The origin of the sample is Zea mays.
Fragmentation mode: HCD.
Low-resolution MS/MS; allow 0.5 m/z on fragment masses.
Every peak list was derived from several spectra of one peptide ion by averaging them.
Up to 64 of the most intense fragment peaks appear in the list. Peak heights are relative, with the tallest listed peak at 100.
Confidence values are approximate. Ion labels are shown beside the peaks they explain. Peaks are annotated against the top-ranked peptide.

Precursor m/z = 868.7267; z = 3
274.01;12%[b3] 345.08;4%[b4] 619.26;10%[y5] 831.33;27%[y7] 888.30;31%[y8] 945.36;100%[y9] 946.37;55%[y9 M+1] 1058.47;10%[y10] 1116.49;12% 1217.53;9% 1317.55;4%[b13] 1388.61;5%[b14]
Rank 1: SGEAEGRPSTEESATGIGGPDEDSLR 0.90
Modified residues: none
Monoisotopic mass: 2603.1583 Da
Cleavages seen: 9 of 25